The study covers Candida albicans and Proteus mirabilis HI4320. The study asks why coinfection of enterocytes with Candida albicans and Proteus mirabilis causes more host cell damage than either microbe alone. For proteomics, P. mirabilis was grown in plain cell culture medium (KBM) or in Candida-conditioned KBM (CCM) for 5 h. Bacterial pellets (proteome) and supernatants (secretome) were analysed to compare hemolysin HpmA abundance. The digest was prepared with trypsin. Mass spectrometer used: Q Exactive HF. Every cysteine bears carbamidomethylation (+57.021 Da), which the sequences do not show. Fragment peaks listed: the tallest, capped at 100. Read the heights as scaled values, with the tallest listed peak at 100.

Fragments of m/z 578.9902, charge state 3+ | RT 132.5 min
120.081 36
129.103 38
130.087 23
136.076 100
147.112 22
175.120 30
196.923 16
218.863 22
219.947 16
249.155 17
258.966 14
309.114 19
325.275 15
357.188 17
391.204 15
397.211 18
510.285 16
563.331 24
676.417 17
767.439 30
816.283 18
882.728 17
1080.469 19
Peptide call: EARPITVYELQFIR, probability 90%
Elemental formula: C80H127N21O22; Monoisotopic mass: 1733.9465 Da; Error: +1.3 ppm; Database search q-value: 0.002; Measured neutral mass: 1733.949 Da; Stretches of unproven order: E1-R3, P4-V7, Y8-E9, Q11-I13
Peaks accounted for: [(175.120, "y1"), (563.331, "y4"), (676.417, "y5"), (357.188, "b3"), (767.439, "b7"), (120.081, "immonium F"), (136.076, "immonium Y")]